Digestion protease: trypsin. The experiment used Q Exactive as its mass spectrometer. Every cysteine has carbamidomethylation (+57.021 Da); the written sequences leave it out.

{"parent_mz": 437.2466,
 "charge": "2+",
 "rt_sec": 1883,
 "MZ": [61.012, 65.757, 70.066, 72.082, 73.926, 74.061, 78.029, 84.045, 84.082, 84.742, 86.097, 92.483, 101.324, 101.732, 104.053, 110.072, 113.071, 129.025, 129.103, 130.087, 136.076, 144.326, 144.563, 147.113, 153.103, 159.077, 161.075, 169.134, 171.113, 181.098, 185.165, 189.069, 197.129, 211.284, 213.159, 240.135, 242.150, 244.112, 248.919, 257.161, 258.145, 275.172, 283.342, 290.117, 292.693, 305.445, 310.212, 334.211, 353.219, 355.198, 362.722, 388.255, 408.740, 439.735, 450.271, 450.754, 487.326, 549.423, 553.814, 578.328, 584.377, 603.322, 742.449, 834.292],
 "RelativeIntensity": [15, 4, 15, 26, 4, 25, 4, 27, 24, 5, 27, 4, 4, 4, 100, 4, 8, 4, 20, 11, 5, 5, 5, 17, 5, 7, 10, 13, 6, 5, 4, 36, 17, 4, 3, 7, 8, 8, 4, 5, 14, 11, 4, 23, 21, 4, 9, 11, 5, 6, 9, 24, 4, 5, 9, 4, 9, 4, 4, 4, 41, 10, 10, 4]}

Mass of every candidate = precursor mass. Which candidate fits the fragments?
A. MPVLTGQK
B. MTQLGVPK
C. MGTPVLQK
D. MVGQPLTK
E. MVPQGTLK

Best fit: C
Counting the matched b and y ions gives 3 for A, 2 for B, 9 for C, 2 for D and 2 for E.

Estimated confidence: firm
Fragment ions:
70.066 → Imm-P
72.082 → Imm-V
74.061 → Imm-T
84.045 → Imm-Q-NH3
84.082 → Imm-K-NH3
86.097 → Imm-L/I
104.053 → Imm-M
129.103 → y1-H2O
130.087 → y1-NH3
147.113 → y1
159.077 → internal GT
161.075 → a2
169.134 → internal PV-CO
185.165 → internal VL-CO
189.069 → b2
197.129 → internal PV
213.159 → internal VL
242.150 → internal LQ
257.161 → y2-H2O
258.145 → y2-NH3
275.172 → y2
290.117 → b3
292.693 → y5++
310.212 → internal PVL
334.211 → y6-H2O++
355.198 → internal GTPV
362.722 → y7-H2O++
388.255 → y3
487.326 → y4
584.377 → y5
742.449 → y7